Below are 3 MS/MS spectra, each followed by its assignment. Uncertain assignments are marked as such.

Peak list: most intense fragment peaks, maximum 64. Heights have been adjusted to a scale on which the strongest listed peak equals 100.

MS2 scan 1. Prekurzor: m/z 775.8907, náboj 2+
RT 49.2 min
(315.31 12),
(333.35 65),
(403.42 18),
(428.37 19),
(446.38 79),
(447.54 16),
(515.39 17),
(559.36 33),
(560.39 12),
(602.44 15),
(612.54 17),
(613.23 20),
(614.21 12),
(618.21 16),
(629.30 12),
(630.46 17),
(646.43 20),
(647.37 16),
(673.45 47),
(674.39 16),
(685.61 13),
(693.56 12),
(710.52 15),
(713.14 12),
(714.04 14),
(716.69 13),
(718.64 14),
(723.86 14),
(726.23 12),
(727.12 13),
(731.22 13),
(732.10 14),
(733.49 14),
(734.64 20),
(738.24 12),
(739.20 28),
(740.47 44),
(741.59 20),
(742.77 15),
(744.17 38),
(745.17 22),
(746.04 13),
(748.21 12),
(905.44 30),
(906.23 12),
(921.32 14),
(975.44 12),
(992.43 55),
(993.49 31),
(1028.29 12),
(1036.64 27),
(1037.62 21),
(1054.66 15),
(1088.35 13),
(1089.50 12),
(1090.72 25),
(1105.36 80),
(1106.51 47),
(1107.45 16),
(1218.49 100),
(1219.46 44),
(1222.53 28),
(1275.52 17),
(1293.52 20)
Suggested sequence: [+57.0215]-ISADAMM[+15.9949]QALLGTR, likely
Precursor neutral mass: 1549.767 Da
Peak labels: 333.35 = y3, 446.38 = y4, 559.36 = y5, 630.46 = y6, 905.44 = y8, 1036.64 = y9, 1222.53 = y11, 1293.52 = y12, 515.39 = b5, 646.43 = b6, 921.32 = b8, 992.43 = b9, 1105.36 = b10, 1218.49 = b11, 1275.52 = b12, 975.44 = b9-NH3, 618.21 = a6, 447.54 = y4 isotope, 560.39 = y5 isotope, 993.49 = b9 isotope, 1037.62 = y9 isotope, 1106.51 = b10 isotope, 1219.46 = b11 isotope

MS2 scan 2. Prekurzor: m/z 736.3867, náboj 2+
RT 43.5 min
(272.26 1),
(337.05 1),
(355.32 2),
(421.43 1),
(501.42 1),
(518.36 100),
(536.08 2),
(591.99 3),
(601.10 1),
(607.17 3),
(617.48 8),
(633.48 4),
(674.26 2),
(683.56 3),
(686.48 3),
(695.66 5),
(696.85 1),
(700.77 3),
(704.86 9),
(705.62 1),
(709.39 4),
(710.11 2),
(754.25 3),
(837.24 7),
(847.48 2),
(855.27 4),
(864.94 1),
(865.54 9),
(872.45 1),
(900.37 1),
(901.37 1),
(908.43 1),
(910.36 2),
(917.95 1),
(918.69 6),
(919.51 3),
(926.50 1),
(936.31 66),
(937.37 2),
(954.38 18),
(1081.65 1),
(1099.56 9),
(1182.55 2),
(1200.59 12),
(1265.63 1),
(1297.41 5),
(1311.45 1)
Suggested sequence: [+57.0215]-LTTYAM[+15.9949]TVPFVR, likely
Precursor neutral mass: 1470.759 Da
Peak labels: 518.36 = y4, 617.48 = y5, 865.54 = y7, 936.31 = y8, 1099.56 = y9, 1200.59 = y10, 607.17 = b5, 754.25 = b6, 855.27 = b7, 954.38 = b8, 1297.41 = b11, 847.48 = y7-H2O, 1182.55 = y10-H2O, 837.24 = b7-H2O, 937.37 = y8 isotope

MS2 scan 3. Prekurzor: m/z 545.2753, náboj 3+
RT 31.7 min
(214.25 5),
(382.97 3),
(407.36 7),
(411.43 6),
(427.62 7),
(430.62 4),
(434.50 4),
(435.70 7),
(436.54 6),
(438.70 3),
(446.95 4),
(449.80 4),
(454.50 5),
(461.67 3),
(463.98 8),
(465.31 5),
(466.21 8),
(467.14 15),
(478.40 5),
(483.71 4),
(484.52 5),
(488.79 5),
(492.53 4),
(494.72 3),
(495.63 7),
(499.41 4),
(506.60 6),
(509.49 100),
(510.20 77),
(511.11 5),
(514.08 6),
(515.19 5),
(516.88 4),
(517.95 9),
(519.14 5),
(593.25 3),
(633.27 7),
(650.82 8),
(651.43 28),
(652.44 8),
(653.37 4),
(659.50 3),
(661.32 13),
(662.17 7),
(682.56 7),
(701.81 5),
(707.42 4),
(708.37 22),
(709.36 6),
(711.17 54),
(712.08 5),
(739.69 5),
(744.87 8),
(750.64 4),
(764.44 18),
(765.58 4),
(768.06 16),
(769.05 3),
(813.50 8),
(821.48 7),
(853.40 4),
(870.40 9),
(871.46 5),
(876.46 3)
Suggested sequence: VNVKNE[+57.0215]EIDEM[+15.9949]IK, unlikely; or VNVKNEE[+57.0215]IDEM[+15.9949]IK, unlikely; or VNVK[+57.0215]NEEIDEM[+15.9949]IK, unlikely
The doubt is over which residue is modified.
Precursor neutral mass: 1632.804 Da
Peak labels (best match): 407.36 = y3, 651.43 = y5, 764.44 = y6, 661.32 = y10 2+, 711.17 = y11 2+, 768.06 = y12 2+, 214.25 = b2, 870.40 = b7, 652.44 = y5 isotope, 765.58 = y6 isotope, 871.46 = b7 isotope

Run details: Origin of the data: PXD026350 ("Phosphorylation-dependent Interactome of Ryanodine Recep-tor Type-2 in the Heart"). Source organism: Mus musculus. Sample details: material: heart ventricle lysate; treatment: no antibody (beads only). enzyme=trypsin. Fragmentation: CID; instrument: LTQ Orbitrap Discovery. Fragment tolerance: 0.5 m/z.